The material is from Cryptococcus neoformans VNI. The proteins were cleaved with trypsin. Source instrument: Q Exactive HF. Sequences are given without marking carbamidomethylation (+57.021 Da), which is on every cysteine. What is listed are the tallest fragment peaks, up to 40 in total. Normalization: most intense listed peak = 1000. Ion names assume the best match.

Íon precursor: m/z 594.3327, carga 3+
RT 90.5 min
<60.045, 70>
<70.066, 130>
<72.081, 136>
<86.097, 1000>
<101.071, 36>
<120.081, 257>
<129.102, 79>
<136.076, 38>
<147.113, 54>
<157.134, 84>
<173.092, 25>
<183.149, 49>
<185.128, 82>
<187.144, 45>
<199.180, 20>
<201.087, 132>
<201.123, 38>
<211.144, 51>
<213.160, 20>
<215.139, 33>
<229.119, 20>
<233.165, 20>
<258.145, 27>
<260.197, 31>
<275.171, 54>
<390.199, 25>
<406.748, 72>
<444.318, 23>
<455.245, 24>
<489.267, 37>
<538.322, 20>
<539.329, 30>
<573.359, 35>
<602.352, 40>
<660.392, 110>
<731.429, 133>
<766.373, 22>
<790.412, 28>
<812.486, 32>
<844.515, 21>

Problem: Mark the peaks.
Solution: y1 = 147.113 | y2 = 260.197 | y3++ = 187.144 | y4 = 444.318 | y5 = 573.359 | y6 = 660.392 | y7 = 731.429 | y8 = 844.515 | b2 = 185.128 | b7 = 790.412 | y1-H2O = 129.102 | a2 = 157.134 | internal EA-CO = 173.092 | internal EA = 201.087 | immonium S = 60.045 | immonium L/I = 86.097 | immonium Q = 101.071 | immonium F = 120.081 | immonium Y = 136.076

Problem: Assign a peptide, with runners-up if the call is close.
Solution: LAQKYDAFLASEALIK 99%